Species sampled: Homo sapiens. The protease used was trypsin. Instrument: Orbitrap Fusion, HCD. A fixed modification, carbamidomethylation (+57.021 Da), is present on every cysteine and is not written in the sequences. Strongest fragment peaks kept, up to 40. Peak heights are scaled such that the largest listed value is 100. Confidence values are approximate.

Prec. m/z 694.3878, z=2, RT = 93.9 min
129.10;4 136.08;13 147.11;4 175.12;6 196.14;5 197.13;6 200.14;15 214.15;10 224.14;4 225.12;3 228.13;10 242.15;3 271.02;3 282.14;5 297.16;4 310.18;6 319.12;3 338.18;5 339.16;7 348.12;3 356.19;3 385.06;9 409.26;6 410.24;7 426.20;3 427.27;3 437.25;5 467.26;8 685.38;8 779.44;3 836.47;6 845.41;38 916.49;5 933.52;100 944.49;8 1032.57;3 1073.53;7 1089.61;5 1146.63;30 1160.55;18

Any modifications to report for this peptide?
The answer is no.

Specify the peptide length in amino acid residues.
13 residues long.

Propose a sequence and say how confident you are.
- QLGGVPGTYQLVR, probability 99%

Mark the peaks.
175.12 [y1], 779.44 [y6], 836.47 [y7], 933.52 [y8], 467.26 [y8++], 1032.57 [y9], 1089.61 [y10], 1146.63 [y11], 242.15 [b2], 356.19 [b4], 916.49 [y8-NH3], 224.14 [b2-H2O], 225.12 [b2-NH3], 282.14 [b3-NH3], 338.18 [b4-H2O], 339.16 [b4-NH3], 437.25 [b5-H2O], 214.15 [a2], 685.38 [precursor-H2O++], 197.13 [int(VP)], 228.13 [int(LGG)], 136.08 [Imm-Y]

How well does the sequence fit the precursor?
Theory gives m/z 694.3883; the error is then -0.6 ppm.

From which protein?
Nuclear pore complex protein Nup93 (NUP93, Q8N1F7), residues 282 to 294.

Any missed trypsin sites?
None present.